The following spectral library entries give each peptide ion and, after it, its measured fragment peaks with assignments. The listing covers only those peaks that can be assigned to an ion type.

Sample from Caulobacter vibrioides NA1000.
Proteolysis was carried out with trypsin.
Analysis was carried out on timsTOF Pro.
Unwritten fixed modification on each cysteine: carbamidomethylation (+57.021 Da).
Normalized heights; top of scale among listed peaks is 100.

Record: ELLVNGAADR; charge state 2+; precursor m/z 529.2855
215.140	9	a2
225.124	2	b2-H2O
243.134	13	b2
273.121	4	y2-NH3
328.225	2	a3
338.209	5	b3-H2O
344.155	3	y3-NH3
356.221	4	b3
361.186	8	y3
432.218	5	y4
437.272	1	b4-H2O
489.242	27	y5
586.258	11	y6-NH3
603.285	100	y6
702.354	59	y7
798.416	1	y8-NH3
815.437	32	y8
Match probability: 0.99

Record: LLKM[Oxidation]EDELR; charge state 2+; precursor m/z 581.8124
242.187	8	internal-LK
276.139	7	internal-KM[Oxidation]
288.205	9	y2
400.222	4	y3-NH3
417.244	17	y3
438.310	13	b4-CH4SO
459.726	6	y7-H2O++
460.217	14	y7-NH3++
493.273	7	y8-CH4SO++
516.759	17	y8-NH3++
525.263	38	y8++
532.268	5	y4
549.814	29	precursor-CH4SO++
550.316	32	precursor-CH4SO++ isotope
661.317	40	y5
744.353	44	y6-CH4SO
808.354	64	y6
872.449	84	y7-CH4SO
936.446	100	y7
985.530	6	y8-CH4SO
1049.531	57	y8
Match probability: 0.99

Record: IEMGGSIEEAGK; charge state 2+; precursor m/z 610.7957
215.137	22	a2
243.133	21	b2
275.168	15	y3
374.173	11	b3
387.151	3	internal-EEAG
404.217	7	y4
533.264	6	y5
554.253	6	y11++
575.255	4	b6
646.333	8	y6
733.363	9	y7
790.396	23	y8
847.415	74	y9
978.455	100	y10
1107.507	36	y11
Match probability: 0.99

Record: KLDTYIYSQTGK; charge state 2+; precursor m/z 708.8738
305.180	6	y3
339.205	1	b3-H2O
346.176	4	internal-IYS-H2O
357.211	3	b3
364.185	4	internal-IYS
416.215	2	y4-NH3
440.250	2	b4-H2O
492.243	1	internal-IYSQ
520.271	11	y5
593.333	6	a5
603.306	2	b5-H2O
621.324	4	b5
683.339	12	y6
734.408	6	b6
796.420	7	y7
897.458	1	b7
959.478	3	y8
1060.533	5	y9
1112.544	1	b9
1157.563	10	y10-H2O
1175.563	3	y10
1288.649	3	y11
1416.739	100	precursor
Match probability: 0.99